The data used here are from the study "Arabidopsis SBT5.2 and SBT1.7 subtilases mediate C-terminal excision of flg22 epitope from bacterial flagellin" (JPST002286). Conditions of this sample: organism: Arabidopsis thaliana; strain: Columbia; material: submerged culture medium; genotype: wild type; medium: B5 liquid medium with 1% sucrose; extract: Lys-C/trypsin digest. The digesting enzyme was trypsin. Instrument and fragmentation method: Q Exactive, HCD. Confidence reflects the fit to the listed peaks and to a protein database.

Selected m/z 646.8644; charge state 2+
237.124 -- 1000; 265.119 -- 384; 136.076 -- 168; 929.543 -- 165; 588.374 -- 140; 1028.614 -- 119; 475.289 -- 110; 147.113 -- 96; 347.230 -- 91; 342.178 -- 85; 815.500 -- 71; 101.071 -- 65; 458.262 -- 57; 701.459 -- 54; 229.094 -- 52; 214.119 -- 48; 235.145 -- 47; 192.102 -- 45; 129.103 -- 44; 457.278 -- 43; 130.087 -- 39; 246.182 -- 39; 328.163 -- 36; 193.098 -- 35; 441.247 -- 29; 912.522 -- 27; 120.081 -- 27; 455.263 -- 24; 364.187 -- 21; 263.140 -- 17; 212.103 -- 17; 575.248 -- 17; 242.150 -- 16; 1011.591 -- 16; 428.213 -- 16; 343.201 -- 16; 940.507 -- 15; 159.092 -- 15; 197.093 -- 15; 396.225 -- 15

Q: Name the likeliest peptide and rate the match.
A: TYVNNLIQTVK
Conf.: 0.99

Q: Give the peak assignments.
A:
147.113  y1
246.182  y2
347.230  y3
475.289  y4
588.374  y5
701.459  y6
815.500  y7
929.543  y8
1028.614  y9
265.119  b2
364.187  b3
129.103  y1-H2O
130.087  y1-NH3
457.278  y4-H2O
458.262  y4-NH3
912.522  y8-NH3
1011.591  y9-NH3
575.248  b5-NH3
237.124  a2
214.119  VN internal
229.094  NN internal
235.145  YV-CO internal
242.150  IQ internal
263.140  YV internal
328.163  VNN internal
342.178  NNL internal
343.201  IQT internal
441.247  VNNL internal
455.263  NNLI internal
101.071  imm(Q)
136.076  imm(Y)